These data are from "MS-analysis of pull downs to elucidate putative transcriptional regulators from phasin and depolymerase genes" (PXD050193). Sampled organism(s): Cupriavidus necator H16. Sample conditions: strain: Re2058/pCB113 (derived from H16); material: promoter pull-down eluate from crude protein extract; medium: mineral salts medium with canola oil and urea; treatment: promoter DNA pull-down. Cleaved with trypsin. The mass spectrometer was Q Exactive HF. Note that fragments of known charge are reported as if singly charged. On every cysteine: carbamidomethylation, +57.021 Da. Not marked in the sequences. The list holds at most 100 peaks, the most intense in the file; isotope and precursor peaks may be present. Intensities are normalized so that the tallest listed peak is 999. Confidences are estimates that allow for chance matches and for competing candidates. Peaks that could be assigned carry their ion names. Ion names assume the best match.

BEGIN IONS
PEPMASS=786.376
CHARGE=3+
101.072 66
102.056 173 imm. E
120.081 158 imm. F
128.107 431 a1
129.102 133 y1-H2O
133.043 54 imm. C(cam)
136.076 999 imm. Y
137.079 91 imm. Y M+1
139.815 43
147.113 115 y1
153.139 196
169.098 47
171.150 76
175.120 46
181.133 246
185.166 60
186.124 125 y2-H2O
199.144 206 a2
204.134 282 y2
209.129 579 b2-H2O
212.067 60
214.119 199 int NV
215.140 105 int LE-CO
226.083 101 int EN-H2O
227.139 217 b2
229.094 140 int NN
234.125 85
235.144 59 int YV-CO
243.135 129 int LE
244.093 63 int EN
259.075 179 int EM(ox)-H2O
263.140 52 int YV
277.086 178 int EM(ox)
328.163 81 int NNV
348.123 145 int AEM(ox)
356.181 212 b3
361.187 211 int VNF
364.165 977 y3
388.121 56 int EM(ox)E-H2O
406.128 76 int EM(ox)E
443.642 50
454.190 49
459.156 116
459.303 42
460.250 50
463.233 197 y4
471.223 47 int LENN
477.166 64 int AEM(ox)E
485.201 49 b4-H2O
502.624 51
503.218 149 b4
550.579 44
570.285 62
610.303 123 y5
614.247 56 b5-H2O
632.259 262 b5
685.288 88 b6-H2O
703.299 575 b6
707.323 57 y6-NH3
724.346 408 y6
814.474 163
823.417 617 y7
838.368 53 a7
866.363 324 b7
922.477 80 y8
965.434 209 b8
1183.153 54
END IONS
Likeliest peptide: (ac)-LAEM(ox)EAYVLENNVVNFVCGK (confidence 0.85); alternatively other (confidence 0.15)
Theoretical neutral mass: 2356.1079 Da
Backbone bonds with an ion: 15 of 19
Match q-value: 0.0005
Precursor neutral mass: 2356.106 Da
Order taken from the database: L1-A2, L9-N12